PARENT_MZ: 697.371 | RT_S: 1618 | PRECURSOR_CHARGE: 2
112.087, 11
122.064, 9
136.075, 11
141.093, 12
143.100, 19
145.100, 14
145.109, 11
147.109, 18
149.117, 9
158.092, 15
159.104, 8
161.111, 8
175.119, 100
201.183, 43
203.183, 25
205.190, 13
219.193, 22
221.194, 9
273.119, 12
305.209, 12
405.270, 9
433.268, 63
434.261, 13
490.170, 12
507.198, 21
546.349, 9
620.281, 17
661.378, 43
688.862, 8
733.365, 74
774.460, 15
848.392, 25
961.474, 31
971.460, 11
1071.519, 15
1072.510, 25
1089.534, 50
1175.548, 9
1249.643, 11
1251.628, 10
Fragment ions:
mz,ion
175.119,y1 +R
507.198,y4 +GC[+57.0215]D
620.281,y5 +L
733.365,y6 +L
848.392,y7 +D
961.474,y8 +L
433.268,b1 +[+304.2054]-Q
546.349,b2 +L
661.378,b3 +D
774.460,b4 +L
158.092,y1-17
273.119,y2-17
490.170,y4-17
405.270,a1
688.862,precursor-17(2+)
112.087,Imm-R-17
305.209,whole tag
Proposed peptide: [+304.2054]-QLDLLGC[+57.0215]DR
Match confidence: almost certain
Modifications: an iTRAQ 8-plex tag on the N-terminus and carbamidomethylation on C7
Molecular formula: C51[13C]7H100N17[15N]O19S
Share of listed intensity explained: 56%
Cleavages seen: 6 of 8
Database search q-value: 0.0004
Protein match: Methionine synthase (metH, B0JFV5)
Observed mass: 1392.727 Da
Residues the ladder does not order: G6-D8

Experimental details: The sample was taken from Microcystis aeruginosa. Sample conditions: strain: FACHB-905; material: cells; medium: BG-11 with varied phosphorus; time: 7 days; mixed conditions: phosphorus 5.4 mg/L (2 replicates), 0.054 mg/L (3 replicates), 0 mg/L (3 replicates); fraction: SCX fraction 5. Digestion protease: trypsin. Tandem mass spectra were obtained on Q Exactive HF by means of HCD fragmentation.